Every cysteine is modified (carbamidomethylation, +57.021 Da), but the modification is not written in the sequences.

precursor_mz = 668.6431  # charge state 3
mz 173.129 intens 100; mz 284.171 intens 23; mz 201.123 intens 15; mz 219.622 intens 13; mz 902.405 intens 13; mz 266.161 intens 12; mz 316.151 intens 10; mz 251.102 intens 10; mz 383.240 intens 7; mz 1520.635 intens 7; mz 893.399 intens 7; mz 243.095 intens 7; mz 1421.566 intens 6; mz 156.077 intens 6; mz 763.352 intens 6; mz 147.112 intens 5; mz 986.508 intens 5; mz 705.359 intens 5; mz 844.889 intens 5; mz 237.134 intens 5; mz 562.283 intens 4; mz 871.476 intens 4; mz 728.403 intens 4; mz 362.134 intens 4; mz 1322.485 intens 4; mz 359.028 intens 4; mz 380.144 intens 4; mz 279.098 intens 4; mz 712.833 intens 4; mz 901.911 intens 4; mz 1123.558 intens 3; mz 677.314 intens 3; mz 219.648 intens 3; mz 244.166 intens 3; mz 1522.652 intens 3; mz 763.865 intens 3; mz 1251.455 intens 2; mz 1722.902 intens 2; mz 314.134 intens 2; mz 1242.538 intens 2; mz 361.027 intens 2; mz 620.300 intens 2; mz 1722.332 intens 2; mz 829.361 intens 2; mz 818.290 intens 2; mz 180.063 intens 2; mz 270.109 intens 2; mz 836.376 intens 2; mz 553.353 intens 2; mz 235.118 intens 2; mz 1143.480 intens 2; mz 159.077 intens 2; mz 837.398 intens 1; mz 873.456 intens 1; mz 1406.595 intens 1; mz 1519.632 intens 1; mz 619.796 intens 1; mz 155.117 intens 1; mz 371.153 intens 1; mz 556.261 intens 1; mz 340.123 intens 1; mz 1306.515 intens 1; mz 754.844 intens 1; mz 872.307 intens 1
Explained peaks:
y1 +K	147.112
y2 +H	284.171
y3 +V	383.240
y5 +AV	553.353
y8 +GFN	871.476
y9 +N(deam)	986.508
y10 +H	1123.558
y10 2+	562.283
y11 2+ +D	619.796
y12 2+ +D	677.314
y13 2+ +A	712.833
y14 2+ +T	763.352
y15 2+ +Y	844.889
y16 2+ +D	902.405
b2 +TV	201.123
b3 +D	316.151
y2-H2O	266.161
y14-NH3 2+	754.844
y15-NH3 2+	836.376
y16-H2O 2+	893.399
a2	173.129
int. VH	237.134
int. DY-CO	251.102
int. DY	279.098
int. DYT-H2O	362.134
int. DYT	380.144
y11 2+ 13C	620.300
Sequence: TVDYTADDHN(deam)GFNAVVHK
Est. probability: 98%
Calculated mass: 2002.9021 Da
Intensity explained: 71%
Bonds covered: 13 of 17
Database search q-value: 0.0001
Species: Drosophila melanogaster
Order taken from the database: T1-V2, G11-N13, A14-V15

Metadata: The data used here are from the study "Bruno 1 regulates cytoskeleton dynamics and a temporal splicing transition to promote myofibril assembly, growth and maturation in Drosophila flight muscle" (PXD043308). The origin of the sample is Drosophila melanogaster. Conditions of this sample: material: flight muscle. Peptides were produced with trypsin as the protease. Acquisition details: instrument Q Exactive HF, fragmentation HCD.